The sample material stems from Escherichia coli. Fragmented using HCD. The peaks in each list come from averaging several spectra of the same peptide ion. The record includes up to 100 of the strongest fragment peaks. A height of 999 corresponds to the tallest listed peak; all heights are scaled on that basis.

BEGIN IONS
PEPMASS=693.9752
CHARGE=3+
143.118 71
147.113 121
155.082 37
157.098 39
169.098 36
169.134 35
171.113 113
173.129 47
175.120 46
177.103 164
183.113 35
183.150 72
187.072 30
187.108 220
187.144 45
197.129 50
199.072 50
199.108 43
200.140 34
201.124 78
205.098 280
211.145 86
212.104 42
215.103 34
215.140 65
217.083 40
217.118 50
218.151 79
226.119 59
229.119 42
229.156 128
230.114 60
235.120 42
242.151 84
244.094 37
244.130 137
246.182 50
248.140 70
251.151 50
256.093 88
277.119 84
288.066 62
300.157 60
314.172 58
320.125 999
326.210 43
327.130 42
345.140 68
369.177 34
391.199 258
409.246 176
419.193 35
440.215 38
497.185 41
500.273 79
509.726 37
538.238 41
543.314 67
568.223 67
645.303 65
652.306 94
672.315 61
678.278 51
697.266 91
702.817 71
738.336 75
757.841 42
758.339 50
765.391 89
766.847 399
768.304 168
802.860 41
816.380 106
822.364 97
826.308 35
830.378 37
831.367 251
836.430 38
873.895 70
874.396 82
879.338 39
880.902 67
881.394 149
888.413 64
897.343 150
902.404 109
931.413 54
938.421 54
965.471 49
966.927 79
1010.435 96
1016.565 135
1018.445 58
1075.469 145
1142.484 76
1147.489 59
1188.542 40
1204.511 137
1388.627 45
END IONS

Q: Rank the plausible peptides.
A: {"FGDVGADTLGHIAEAC(gsh)AK": "99%"}

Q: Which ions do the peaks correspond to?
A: y1 = 147.113; a2 = 177.103; y2-H2O = 200.140; y2-NH3 = 201.124; b2 = 205.098; y2 = 218.151; internal GAD = 244.094; internal IAE = 314.172; b3 = 320.125; internal GADT = 345.140; a4 = 391.199; b4 = 419.193; y4 = 697.266; y12-H2O++ = 758.339; y13++ = 802.860; y14-H2O++ = 822.364; y5 = 826.308; y14++ = 831.367; y6-H2O = 879.338; y15++ = 880.902; y6 = 897.343; y16++ = 938.421; y17++ = 966.927; y7 = 1010.435; y8 = 1147.489; y9 = 1204.511

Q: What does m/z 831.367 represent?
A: m/z 831.367 is due to y14++, that is, the last 14 residues (GADTLGHIAEACAK), charge 2+.

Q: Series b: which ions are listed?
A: b2, b3 and b4.